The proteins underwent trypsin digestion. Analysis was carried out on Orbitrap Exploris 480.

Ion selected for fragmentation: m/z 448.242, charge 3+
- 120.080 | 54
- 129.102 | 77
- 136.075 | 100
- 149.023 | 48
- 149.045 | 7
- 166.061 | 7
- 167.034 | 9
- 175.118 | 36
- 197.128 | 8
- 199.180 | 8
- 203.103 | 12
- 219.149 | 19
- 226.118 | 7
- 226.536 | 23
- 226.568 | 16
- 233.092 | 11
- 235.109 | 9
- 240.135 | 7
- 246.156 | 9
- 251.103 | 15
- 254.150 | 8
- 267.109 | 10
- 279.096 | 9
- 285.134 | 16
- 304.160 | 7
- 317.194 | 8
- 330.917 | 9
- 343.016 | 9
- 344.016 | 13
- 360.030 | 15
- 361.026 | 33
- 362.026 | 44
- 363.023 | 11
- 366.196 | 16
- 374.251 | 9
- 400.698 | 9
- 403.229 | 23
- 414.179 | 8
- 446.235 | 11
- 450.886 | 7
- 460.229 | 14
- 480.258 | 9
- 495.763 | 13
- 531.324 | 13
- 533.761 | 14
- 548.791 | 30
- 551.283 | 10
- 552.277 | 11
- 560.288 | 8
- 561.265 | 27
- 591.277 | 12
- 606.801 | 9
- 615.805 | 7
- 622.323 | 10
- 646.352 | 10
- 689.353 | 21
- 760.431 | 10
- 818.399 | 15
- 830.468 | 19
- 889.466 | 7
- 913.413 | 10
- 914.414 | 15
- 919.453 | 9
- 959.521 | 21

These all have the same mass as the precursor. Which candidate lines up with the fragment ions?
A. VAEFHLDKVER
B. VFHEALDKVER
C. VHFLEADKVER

VFHEALDKVER, choice B. b and y ions with a match: 6 for A, 10 for B and 8 for C.

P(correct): 99%
Peak labels:
y1	175.118
y2	304.160
y3	403.229
y4	531.324
y5	646.352
y7	830.468
y8	959.521
y8++	480.258
y9++	548.791
y10++	622.323
b3-H2O	366.196
a2	219.149
int FHE	414.179
imm. F	120.080
Probable co-eluting peptide: YDFTEKDEAAR (3+), giving y2 246.156, b2 279.096, y3 317.194, y4 446.235, y5 561.265, y6 689.353, y7 818.399